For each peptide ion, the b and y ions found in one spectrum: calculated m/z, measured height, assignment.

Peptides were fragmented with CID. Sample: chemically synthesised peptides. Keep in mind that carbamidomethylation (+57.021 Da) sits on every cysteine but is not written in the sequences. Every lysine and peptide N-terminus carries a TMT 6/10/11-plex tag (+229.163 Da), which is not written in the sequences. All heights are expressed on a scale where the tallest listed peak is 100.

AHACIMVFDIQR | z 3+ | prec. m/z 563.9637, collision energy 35
175.119:2 y1
219.637:3 b2 2+
255.155:3 b3 2+
301.207:3 b1
303.178:2 y2
335.171:43 b4 2+
389.216:3 y6 2+
391.713:76 b5 2+
416.262:17 y3
438.266:17 b2
454.737:3 y7 2+
457.233:100 b6 2+
506.767:33 b7 2+
509.303:14 b3
511.279:3 y8 2+
531.289:30 y4
580.301:4 b8 2+
591.294:3 y9 2+
626.812:2 y10 2+
637.815:25 b9 2+
669.334:8 b4
678.357:82 y5
694.357:3 b10 2+
695.342:2 y11 2+
758.386:7 b11 2+
777.425:58 y6
782.418:10 b5
908.466:40 y7
913.459:3 b6
1012.527:2 b7
1021.550:8 y8

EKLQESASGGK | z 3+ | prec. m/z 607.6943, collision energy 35
359.213:22 b1
376.276:12 y1
415.281:19 b3 2+
433.297:16 y2
479.310:57 b4 2+
490.319:34 y3
496.764:2 y8 2+
543.832:76 b5 2+
553.306:3 y9 2+
577.351:72 y4
587.348:100 b6 2+
622.866:52 b7 2+
648.388:29 y5
666.382:41 b8 2+
694.893:9 b9 2+
716.471:3 b2
723.404:9 b10 2+
731.935:33 y10 2+
735.420:43 y6
829.555:7 b3
864.462:17 y7
957.613:3 b4
992.521:5 y8
1086.656:3 b5
1105.605:3 y9

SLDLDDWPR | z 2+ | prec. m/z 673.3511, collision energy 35
272.172:4 y2
287.143:5 y4 2+
317.202:17 b1
344.656:3 y5 2+
401.198:2 y6 2+
430.286:31 b2
458.251:85 y3
458.712:7 y7 2+
515.254:2 y8 2+
545.313:35 b3
573.278:36 y4
658.397:13 b4
688.305:2 y5
773.424:44 b5
801.389:26 y6
888.451:100 b6
916.416:26 y7
1029.500:9 y8
1074.531:10 b7
1171.583:28 b8

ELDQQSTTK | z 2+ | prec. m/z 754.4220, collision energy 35
359.213:14 b1
376.276:9 y1
472.297:10 b2
477.323:9 y2
578.371:10 y3
587.324:100 b3
665.403:22 y4
715.382:10 b4
793.462:10 y5
843.441:16 b5
921.520:69 y6
930.473:6 b6
1031.521:3 b7
1036.547:17 y7
1132.568:8 b8
1149.631:18 y8

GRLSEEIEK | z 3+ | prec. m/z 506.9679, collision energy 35
188.642:2 y1 2+
222.150:11 b2 2+
278.692:2 b3 2+
287.192:5 b1
309.705:2 y3 2+
322.208:8 b4 2+
376.276:66 y1
386.729:50 b5 2+
443.293:4 b2
451.251:100 b6 2+
507.793:3 b7 2+
556.377:1 b3
572.314:26 b8 2+
616.856:2 y8 2+
618.402:61 y3
643.409:1 b4
747.445:26 y4
772.451:3 b5
876.488:3 y5
901.494:7 b6
963.520:3 y6
1014.578:3 b7
1076.604:2 y7
1143.621:4 b8

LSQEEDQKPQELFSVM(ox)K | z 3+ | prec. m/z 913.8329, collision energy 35
343.254:7 b1
355.209:1 y4 2+
376.276:9 y1
430.286:4 b2
523.311:8 y2
558.345:11 b3
622.380:4 y3
662.363:4 y9 2+
687.387:12 b4
708.890:56 b8 2+
709.412:66 y4
757.417:4 b9 2+
816.430:12 b5
821.446:15 b10 2+
840.992:10 y10 2+
856.480:20 y5
885.967:15 b11 2+
905.021:9 y11 2+
931.457:100 b6
942.509:42 b12 2+
962.534:9 y12 2+
969.564:10 y6
1016.044:38 b13 2+
1027.056:4 y13 2+
1059.516:25 b7
1091.577:3 y14 2+
1098.607:4 y7
1109.094:12 b15 2+
1155.606:2 y15 2+
1182.611:5 b16 2+
1199.122:20 y16 2+
1226.665:2 y8
1323.718:24 y9
1416.773:11 b8